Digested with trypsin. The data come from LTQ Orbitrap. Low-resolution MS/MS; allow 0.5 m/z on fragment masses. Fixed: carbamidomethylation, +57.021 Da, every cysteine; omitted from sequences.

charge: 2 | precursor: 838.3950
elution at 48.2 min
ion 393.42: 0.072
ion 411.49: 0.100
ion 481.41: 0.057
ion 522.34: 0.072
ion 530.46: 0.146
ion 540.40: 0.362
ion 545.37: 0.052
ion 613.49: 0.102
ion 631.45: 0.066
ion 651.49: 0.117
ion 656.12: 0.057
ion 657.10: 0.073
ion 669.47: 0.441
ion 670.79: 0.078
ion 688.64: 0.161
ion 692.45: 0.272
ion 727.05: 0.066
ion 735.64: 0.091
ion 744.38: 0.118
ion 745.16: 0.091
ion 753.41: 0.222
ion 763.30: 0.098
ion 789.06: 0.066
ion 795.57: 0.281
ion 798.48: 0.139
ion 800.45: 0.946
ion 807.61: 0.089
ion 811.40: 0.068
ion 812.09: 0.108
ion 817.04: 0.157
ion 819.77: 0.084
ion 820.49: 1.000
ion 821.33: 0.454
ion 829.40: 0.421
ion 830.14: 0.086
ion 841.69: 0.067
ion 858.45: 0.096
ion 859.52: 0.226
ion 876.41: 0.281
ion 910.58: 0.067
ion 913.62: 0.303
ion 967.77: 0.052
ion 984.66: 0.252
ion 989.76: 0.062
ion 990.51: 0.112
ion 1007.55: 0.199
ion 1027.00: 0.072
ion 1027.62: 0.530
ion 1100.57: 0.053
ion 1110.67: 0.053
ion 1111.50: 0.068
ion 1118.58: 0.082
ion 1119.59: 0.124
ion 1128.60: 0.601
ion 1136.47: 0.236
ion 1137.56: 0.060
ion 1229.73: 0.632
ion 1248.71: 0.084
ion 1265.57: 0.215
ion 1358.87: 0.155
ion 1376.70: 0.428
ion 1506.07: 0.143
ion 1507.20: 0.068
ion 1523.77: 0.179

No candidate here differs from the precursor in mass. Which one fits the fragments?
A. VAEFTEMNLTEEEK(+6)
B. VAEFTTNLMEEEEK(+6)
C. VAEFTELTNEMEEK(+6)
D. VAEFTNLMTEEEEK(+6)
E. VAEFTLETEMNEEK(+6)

(B)
The counts of b and y ions that match are 12 for A, 19 for B, 10 for C, 14 for D and 11 for E.

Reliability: 99%
Peaks accounted for:
  393.42 y3-18
  411.49 y3
  522.34 y4-18
  530.46 b5-18
  540.40 y4
  631.45 b6-18
  651.49 y5-18
  669.47 y5
  753.41 y12^2+
  763.30 b7
  789.06 y13^2+
  800.45 y6
  829.40 parent-18^2+
  858.45 b8-18
  859.52 b8-17
  876.41 b8
  913.62 y7
  989.76 b9-18
  990.51 b9-17
  1007.55 b9
  1027.62 y8
  1110.67 y9-18
  1111.50 y9-17
  1118.58 b10-18
  1119.59 b10-17
  1128.60 y9
  1136.47 b10
  1137.56 b10 isotope
  1229.73 y10
  1248.71 b11-17
  1265.57 b11
  1376.70 y11
  1523.77 b13